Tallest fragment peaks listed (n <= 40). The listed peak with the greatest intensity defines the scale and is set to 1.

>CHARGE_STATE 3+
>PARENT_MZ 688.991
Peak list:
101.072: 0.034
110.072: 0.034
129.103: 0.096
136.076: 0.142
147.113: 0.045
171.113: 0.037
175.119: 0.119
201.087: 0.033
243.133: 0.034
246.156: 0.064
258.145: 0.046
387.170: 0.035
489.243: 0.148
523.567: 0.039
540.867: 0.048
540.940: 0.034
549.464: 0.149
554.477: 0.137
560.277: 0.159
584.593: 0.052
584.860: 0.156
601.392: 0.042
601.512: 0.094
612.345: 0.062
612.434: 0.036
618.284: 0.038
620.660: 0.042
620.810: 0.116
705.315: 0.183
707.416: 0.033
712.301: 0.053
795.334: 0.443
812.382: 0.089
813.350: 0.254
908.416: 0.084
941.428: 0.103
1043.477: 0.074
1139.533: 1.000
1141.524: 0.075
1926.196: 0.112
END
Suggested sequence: TGAHSGSNTIPTESSNTFTR
Estimated confidence: highly likely, 90%
PTMs: none; Molecular formula: C84H133N27O34; Calculated mass: 2063.9508 Da; Explained intensity: 52%; Backbone bonds with an ion: 6 of 19; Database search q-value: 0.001; Protein match: Uncharacterized protein (Tb09.211.0610, Q38E96)
Annotated peaks: 110.07 is immonium H | 175.12 is y1+ | 618.28 is b13-H2O++ | 705.32 is b15-H2O++ | 712.30 is b8+ | 795.33 is b9-H2O+ | 812.38 is y7+ | 813.35 is b9+ | 908.42 is b10-H2O+ | 941.43 is y8+ | 1139.53 is y10+

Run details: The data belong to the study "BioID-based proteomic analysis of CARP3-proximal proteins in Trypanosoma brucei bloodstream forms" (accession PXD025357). Taxon: Trypanosoma brucei. The study asks which proteins lie close to the flagellar tip protein CARP3, which is needed for social motility and tsetse fly salivary gland colonization in Trypanosoma brucei. Conditions of this sample: material: cells; time: bloodstream form. Proteolysis was carried out with trypsin. The spectra were recorded on Q Exactive. Peaks come from MaxQuant's processed lists, in which most multiply charged fragments are given as 1+.